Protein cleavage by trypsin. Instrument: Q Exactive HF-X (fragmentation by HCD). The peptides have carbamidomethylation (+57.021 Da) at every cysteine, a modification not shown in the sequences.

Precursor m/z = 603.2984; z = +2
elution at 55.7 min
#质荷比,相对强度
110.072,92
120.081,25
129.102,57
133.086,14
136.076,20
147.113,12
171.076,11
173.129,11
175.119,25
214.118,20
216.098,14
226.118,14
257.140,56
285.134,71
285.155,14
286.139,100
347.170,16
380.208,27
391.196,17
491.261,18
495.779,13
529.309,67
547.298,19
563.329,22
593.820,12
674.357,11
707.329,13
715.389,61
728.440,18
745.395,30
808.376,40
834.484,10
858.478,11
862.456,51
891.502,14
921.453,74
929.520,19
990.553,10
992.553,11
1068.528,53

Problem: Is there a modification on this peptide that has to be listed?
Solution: No, there is none to report.

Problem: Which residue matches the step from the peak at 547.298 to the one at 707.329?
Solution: A difference of 160.031 is observed; it matches cysteine (C) with carbamidomethylation, residue mass 160.031.

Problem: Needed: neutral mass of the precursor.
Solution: Multiplying (m/z − 1.00728) by 2 gives a neutral mass of 1204.582 Da.

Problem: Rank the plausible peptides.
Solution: HFLTCPAFGR, probability 0.99

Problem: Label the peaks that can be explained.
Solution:
175.119 y1
547.298 y5
707.329 y6
808.376 y7
921.453 y8
1068.528 y9
285.134 b2
380.208 b3-H2O
257.140 a2
110.072 immonium H
120.081 immonium F

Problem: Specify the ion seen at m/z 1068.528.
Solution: The signal at m/z 1068.528 is annotated y9: the last 9 residues (FLTCPAFGR), charge 1+.

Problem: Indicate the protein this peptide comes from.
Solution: Related to 2-hydroxy-3-oxopropionate reductase (A0A0F7SP91), residues 173 to 182.